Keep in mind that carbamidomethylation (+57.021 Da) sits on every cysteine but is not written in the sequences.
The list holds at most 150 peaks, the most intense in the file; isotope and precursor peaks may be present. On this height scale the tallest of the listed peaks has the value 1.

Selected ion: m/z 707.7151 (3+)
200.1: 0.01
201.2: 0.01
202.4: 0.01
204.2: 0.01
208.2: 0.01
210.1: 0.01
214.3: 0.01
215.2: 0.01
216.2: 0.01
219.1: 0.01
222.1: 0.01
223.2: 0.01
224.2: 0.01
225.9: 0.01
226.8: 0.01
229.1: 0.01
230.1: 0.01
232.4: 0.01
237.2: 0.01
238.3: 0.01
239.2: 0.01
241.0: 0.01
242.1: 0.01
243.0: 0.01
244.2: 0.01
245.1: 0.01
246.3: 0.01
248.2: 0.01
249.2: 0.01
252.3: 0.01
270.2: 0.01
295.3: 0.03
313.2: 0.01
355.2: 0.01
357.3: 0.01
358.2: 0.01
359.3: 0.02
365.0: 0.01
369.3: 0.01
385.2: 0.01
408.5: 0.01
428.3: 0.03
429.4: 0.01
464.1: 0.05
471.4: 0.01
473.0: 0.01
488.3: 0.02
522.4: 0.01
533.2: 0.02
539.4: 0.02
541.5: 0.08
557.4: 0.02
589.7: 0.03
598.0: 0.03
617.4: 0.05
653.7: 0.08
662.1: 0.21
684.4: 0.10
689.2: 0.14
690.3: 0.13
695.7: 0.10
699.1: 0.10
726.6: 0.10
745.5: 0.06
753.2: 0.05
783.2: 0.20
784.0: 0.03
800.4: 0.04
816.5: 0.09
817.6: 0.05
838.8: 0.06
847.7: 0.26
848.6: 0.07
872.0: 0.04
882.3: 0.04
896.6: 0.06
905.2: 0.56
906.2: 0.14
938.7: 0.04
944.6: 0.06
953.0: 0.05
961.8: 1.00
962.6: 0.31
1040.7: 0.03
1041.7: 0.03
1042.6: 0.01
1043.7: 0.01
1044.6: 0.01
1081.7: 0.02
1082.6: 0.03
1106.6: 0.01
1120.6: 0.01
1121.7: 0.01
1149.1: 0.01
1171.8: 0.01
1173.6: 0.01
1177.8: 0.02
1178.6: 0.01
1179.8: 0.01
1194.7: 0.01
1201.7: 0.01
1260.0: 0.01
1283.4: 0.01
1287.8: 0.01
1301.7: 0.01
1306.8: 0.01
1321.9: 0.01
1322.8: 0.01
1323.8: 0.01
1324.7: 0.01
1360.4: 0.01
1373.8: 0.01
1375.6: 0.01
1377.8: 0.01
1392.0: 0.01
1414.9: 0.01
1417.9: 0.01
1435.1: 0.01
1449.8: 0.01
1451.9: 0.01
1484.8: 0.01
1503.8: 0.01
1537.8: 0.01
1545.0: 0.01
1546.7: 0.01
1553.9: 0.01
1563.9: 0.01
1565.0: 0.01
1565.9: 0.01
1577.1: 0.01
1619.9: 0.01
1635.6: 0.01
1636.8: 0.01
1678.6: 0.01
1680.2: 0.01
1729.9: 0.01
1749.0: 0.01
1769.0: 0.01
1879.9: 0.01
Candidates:
1. AKLDELEGALHQAKEELAR (0.99)
Formula: C91H153N27O31
Calculated mass: 2120.1226 Da
Precursor mass error: +0.4 ppm
Matched intensity: 63%
Bonds covered: 15 of 18
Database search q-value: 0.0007
Measured neutral mass: 2120.123 Da
Residues whose order the peaks leave open: G8-L10, A18-R19
Labelled peaks: 359.3 y3 +LAR; 488.3 y4 +E; 617.4 y5 +E; 745.5 y6 +K; 816.5 y7 +A; 944.6 y8 +Q; 1081.7 y9 +H; 541.5 y9 2+; 662.1 y12 2+ +GAL; 726.6 y13 2+ +E; 783.2 y14 2+ +L; 847.7 y15 2+ +E; 905.2 y16 2+ +D; 961.8 y17 2+ +L; 684.4 y18 3+ +K; 428.3 b4; 1040.7 b10; 1177.8 b11 +H; 689.2 b13 2+ +QA; 753.2 b14 2+ +K; 882.3 b16 2+ +EE; 938.7 b17 2+ +L; 295.3 b3-H2O; 1178.6 b11 isotope

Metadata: The sample was digested using trypsin. What were the spectra measured on? LTQ Orbitrap Velos. Expect fragment mass errors of up to 0.5 m/z.